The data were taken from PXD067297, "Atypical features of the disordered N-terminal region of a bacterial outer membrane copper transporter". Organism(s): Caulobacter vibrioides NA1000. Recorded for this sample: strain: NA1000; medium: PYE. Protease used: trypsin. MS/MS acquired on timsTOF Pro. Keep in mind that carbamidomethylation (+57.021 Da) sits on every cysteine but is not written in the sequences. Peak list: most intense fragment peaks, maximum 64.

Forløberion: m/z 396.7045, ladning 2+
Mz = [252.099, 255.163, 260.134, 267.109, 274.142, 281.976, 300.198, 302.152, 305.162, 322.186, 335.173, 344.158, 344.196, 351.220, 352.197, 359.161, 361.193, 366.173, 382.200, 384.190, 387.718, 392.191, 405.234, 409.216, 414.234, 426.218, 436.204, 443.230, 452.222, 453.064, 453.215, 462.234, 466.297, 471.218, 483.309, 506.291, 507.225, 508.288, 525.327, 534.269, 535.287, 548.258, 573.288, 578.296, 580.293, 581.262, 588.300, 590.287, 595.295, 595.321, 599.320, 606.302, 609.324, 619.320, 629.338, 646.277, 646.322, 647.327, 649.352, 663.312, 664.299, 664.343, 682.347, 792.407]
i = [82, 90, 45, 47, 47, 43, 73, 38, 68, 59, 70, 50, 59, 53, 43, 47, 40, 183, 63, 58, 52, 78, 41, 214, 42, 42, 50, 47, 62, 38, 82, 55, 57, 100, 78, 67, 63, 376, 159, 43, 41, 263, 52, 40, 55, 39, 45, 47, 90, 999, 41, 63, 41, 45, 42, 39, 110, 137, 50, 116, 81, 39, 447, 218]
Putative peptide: QSPASFR
Certainty: leaning, 80%
Observed mass: 791.394 Da
Annotated peaks: 305.162 y2-NH3+; 322.186 y2+; 366.173 b4-H2O+; 384.190 b4+; 392.191 y3-NH3+; 409.216 y3+; 453.215 b5-H2O+; 471.218 b5+; 646.322 y6-H2O+; 647.327 y6-NH3+; 664.343 y6+